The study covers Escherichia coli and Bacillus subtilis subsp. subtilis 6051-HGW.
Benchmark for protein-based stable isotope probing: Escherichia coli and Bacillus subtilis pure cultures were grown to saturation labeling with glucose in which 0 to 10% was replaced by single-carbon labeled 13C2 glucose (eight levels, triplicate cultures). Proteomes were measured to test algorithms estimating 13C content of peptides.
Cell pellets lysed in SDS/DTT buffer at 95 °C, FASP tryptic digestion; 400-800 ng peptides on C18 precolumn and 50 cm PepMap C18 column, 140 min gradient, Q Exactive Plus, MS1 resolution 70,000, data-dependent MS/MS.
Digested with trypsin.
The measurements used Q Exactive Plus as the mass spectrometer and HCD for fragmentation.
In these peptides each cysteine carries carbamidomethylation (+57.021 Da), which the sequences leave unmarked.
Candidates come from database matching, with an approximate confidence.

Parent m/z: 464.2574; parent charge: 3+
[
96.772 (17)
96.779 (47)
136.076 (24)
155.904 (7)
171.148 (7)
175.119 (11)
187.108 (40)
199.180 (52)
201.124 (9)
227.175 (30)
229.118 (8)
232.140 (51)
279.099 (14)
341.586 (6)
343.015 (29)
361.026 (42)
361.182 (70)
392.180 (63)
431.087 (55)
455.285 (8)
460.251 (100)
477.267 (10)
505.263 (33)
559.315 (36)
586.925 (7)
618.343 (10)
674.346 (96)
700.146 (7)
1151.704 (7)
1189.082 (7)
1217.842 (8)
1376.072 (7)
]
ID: IIYDLVDVVEGR (0.99)
Calculated monoisotopic mass: 1389.7504 Da
Error: -0.0 ppm
Share of listed intensity explained: 67%
Bonds covered: 9 of 11
Taxon: Bacillus subtilis
Measured neutral mass: 1389.750 Da
Order not shown by the fragments: Y3-D4
Annotation: 136.076 imm. Y; 175.119 y1+; 199.180 a2+; 201.124 internal DL-CO; 227.175 b2+; 229.118 internal DL; 232.140 y2+; 279.099 internal YD; 361.182 y3+; 392.180 internal IYD; 460.251 y4+; 477.267 a4+; 505.263 b4+; 559.315 y5+; 618.343 b5+; 674.346 y6+